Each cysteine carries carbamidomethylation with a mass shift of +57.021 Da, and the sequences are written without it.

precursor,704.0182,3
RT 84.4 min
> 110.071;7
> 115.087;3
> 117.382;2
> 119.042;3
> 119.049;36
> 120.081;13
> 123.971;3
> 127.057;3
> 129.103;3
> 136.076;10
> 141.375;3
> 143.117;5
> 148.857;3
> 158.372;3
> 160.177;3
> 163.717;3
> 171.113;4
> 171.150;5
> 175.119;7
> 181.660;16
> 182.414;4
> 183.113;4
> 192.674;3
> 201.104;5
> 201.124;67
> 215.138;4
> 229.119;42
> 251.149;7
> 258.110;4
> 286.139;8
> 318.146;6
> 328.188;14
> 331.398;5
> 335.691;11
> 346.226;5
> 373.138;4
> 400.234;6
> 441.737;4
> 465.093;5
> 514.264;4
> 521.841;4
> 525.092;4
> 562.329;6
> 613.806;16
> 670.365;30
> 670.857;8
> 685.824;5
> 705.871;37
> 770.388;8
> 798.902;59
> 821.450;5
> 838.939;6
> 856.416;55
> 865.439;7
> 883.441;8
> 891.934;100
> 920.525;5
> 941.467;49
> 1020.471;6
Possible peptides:
1. DLVADGEAIALCPDNRPQR (confidence 99%)
Modifications: only the fixed ones
Chemical formula: C87H144N28O31S
Explained intensity: 66%
Protein's organism: Mycobacterium tuberculosis
Residues the ladder does not order: D1-L2, A8-I9, A10-C12, P13-D14, N15-R16, P17-Q18
What each peak is:
int VA-CO	143.117
int VA	171.113
y1	175.119
a2	201.124
b2	229.119
int GEA	258.110
int VAD	286.139
b3	328.188
y5^2+	335.691
int ADGE	373.138
y3	400.234
y7^2+	441.737
y10^2+	613.806
y12^2+	705.871
y13^2+	770.388
y14^2+	798.902
y15^2+	856.416
y7-NH3	865.439
y16^2+	891.934
y17^2+	941.467

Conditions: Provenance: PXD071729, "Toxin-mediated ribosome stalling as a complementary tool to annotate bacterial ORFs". Sample source (organism): Mycobacterium tuberculosis H37Rv. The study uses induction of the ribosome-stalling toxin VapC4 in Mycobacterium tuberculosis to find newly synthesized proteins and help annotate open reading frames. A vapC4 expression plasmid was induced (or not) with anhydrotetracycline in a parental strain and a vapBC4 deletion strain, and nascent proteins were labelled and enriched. Digestion: trypsin. Acquisition instrument: Orbitrap Eclipse.